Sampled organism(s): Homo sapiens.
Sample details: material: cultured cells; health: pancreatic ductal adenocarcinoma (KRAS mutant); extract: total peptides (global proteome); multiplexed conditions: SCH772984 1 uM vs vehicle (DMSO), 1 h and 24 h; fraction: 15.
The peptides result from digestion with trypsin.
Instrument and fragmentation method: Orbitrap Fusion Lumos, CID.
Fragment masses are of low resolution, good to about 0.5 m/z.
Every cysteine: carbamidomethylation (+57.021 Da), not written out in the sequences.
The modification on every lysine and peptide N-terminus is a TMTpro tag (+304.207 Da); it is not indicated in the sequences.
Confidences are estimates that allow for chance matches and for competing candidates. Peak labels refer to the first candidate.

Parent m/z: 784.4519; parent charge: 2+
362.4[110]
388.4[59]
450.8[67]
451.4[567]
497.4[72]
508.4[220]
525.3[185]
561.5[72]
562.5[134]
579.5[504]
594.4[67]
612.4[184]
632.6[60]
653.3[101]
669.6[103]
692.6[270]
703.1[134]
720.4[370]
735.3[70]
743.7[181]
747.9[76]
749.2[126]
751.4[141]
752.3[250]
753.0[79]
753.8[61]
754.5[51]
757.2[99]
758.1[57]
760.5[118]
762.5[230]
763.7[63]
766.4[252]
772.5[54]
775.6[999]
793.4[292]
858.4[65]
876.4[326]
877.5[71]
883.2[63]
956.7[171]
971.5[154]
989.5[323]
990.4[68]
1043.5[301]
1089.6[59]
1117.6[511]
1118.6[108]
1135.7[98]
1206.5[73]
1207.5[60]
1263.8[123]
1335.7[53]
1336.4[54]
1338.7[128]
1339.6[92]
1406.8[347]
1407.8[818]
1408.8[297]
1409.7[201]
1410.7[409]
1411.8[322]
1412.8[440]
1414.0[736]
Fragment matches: 451.4: y1 +K, 579.5: y2 +Q, 692.6: y3 +L, 793.4: y4 +T, 956.7: y5 +Y, 1043.5: y6 +S, 1206.5: y7 +Y, 362.4: b1 +G, 525.3: b2 +Y, 612.4: b3 +S, 876.4: b5 +YT, 989.5: b6 +L, 1117.6: b7 +Q, 561.5: y2-H2O, 562.5: y2-NH3, 594.4: b3-H2O, 757.2: b4-H2O, 858.4: b5-H2O, 971.5: b6-H2O, 497.4: a2, 1089.6: a7, 775.6: parent-H2O++, 758.1: b4-H2O 13C, 877.5: b5 13C, 990.4: b6 13C, 1118.6: b7 13C, 1207.5: y7 13C
Best hit: GYSYTLQK - 99%
Formula: C60[13C]14H116N12[15N]4O20
Error: -0.7 ppm
Cleavages seen: 7 of 7
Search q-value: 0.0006
Source protein: Periplakin (PPL, O60437)
Residues: 420-427
Protein's organism: Homo sapiens
Neutral mass: 1566.889 Da
Order taken from the database: none